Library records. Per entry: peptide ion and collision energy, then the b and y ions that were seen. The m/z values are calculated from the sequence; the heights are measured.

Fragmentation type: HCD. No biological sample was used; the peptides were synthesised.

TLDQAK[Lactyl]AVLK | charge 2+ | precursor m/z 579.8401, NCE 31
147.113 60% y1; 215.139 50% b2; 260.197 17% y2;
330.166 11% b3; 359.265 6% y3; 365.193 2% b6++;
415.261 3% y7++; 430.302 11% y4; 458.225 10% b4;
472.774 6% y8++; 529.316 7% y9++; 630.419 18% y5;
701.456 34% y6; 829.514 6% y7; 899.483 1% b8;
944.541 100% y8; 1057.625 2% y9

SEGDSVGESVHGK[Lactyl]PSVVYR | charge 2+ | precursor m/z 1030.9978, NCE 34
175.119 42% y1; 217.082 18% b2; 274.103 12% b3;
338.182 12% y2; 437.251 15% y3; 476.162 8% b5;
557.804 14% y9++; 720.404 100% y6; 743.886 11% y13++;
836.936 25% y15++; 920.520 16% y7; 922.961 11% y17++;
977.541 92% y8; 987.482 85% y18++; 1084.454 15% b11;
1114.600 58% y9; 1141.476 10% b12; 1213.669 15% y10;
1300.701 29% y11; 1341.592 18% b13; 1429.743 8% y12;
1486.765 44% y13; 1672.865 12% y15

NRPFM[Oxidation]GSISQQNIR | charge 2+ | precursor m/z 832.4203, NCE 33
175.119 62% y1; 271.151 100% b2; 288.203 11% y2;
402.246 9% y3; 530.305 9% y4; 658.363 10% y5;
662.308 8% b5; 697.348 26% y12++; 745.395 21% y6;
858.479 15% y7; 919.445 16% b8; 945.511 17% y8;
1002.533 56% y9; 1006.477 11% b9; 1134.536 8% b10;
1149.568 10% y10; 1262.595 11% b11; 1376.638 9% b12;
1393.689 39% y12; 1489.722 10% b13

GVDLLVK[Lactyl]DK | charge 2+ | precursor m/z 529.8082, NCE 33
147.113 7% y1; 157.097 99% b2; 262.140 28% y2;
281.166 2% y4++; 451.763 1% y7++; 462.256 86% y3;
498.292 7% b5; 561.324 84% y4; 597.361 1% b6;
902.519 100% y7; 912.504 1% b8

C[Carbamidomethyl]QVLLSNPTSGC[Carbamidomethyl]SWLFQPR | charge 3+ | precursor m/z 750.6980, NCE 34
175.119 100% y1; 272.172 71% y2; 289.096 38% b2;
388.165 48% b3; 400.230 32% y3; 501.249 48% b4;
547.299 79% y4; 614.333 16% b5; 660.383 63% y5;
701.365 14% b6; 815.408 17% b7; 846.462 44% y6;
933.494 51% y7; 1093.525 19% y8; 1150.546 36% y9;
1237.578 90% y10; 1338.626 18% y11

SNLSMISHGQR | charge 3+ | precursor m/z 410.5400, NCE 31
175.119 44% y1; 202.082 80% b2; 249.133 27% y4++;
292.649 36% y5++; 303.178 4% y2; 349.191 50% y6++;
360.199 33% y3; 402.198 13% b4; 414.711 26% y7++;
458.227 52% y8++; 464.221 2% b9++; 497.258 35% y4;
514.769 20% y9++; 528.251 6% b10++; 533.239 5% b5;
584.290 100% y5; 697.374 26% y6; 828.414 13% y7;
915.447 9% y8

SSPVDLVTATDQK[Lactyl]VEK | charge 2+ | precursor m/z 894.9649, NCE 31
147.113 57% y1; 175.071 4% b2; 272.124 17% b3;
276.155 5% y2; 486.219 11% b5; 546.283 3% y9++;
575.340 11% y4; 595.817 4% y10++; 599.304 24% b6;
652.359 10% y11++; 698.372 7% b7; 703.398 12% y5;
757.391 9% b14++; 807.933 4% y14++; 818.425 15% y6;
870.457 1% b9; 919.473 26% y7; 990.510 44% y8;
1091.558 100% y9; 1190.626 57% y10; 1214.590 1% b12;
1303.710 7% y11; 1418.737 28% y12; 1517.806 6% y13;
1614.859 2% y14

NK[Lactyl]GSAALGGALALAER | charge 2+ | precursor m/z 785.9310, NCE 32
175.119 23% y1; 304.162 6% y2; 315.166 79% b2;
372.188 13% b3; 375.199 14% y3; 386.203 1% b8++;
414.714 1% b9++; 459.220 11% b4; 485.788 1% y10++;
488.283 9% y4; 530.257 7% b5; 559.320 10% y5;
601.294 10% b6; 672.404 10% y6; 714.378 3% b7;
728.910 3% y15++; 743.441 6% y7; 771.400 1% b8;
800.462 20% y8; 857.484 100% y9; 899.458 1% b10;
970.568 50% y10; 1012.542 1% b11; 1041.605 40% y11;
1083.579 1% b12; 1112.642 23% y12; 1196.663 1% b13;
1199.674 18% y13; 1256.696 74% y14; 1267.700 4% b14

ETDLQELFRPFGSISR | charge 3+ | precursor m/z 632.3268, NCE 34
175.119 43% y1; 346.124 8% b3; 460.259 21% y8++;
533.793 38% y9++; 590.335 50% y10++; 654.857 93% y11++;
718.886 100% y12++; 763.410 35% y7; 775.428 35% y13++;
832.941 54% y14++; 883.465 7% y15++